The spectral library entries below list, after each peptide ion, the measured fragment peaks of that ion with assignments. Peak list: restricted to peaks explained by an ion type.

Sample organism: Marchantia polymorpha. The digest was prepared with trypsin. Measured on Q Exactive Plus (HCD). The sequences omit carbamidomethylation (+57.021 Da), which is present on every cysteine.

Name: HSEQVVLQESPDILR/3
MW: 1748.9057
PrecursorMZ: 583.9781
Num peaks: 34
101.071 191 Q immonium
102.055 88 E immonium
110.071 140 H immonium
175.119 212 y1
213.087 110 int PD
225.098 96 b2
242.149 216 int LQ
258.107 109 int EQ
288.202 83 y2
291.136 142 b5(2+)
307.186 254 y5(2+)
340.671 227 b6(2+)
345.140 61 int SEQ
397.211 62 b7(2+)
401.286 298 y3
470.249 120 y8-H2O(2+)
482.198 460 b4
516.314 120 y4
553.271 149 a5
563.250 85 b5-H2O
581.266 999 b5
613.365 580 y5
652.341 100 a6
662.321 67 b6-H2O
680.334 827 b6
700.397 584 y6
793.417 209 b7
811.425 110 y7-H2O
829.438 599 y7
921.467 58 b8
922.471 59 b8+i
940.473 233 y8-NH3
957.498 351 y8
1070.580 254 y9
Conf.: 99%

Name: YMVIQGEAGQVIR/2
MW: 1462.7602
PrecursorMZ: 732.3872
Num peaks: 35
101.071 36 Q immonium
104.053 21 M immonium
136.075 126 Y immonium
175.119 130 y1
185.164 120 int VI-CO
186.087 21 int QG
203.121 12 int MV-CO
213.159 89 int VI
231.116 36 int MV
242.149 78 int IQ
267.115 535 a2
288.202 56 y2
295.110 999 b2
315.127 15 int QGE
341.216 58 int VIQ
344.199 24 int MVI
387.271 47 y3
394.178 503 b3
470.254 86 y9-H2O(2+)
472.256 16 int MVIQ
479.263 64 y9(2+)
507.260 48 b4
515.330 31 y4
535.800 16 y10(2+)
572.350 114 y5
635.315 14 b5
643.387 184 y6
772.430 98 y7
812.431 15 y8-NH3
829.450 822 y8
939.502 70 y9-H2O
940.482 135 y9-NH3
957.509 719 y9
1070.593 529 y10
1169.662 229 y11
Conf.: 99%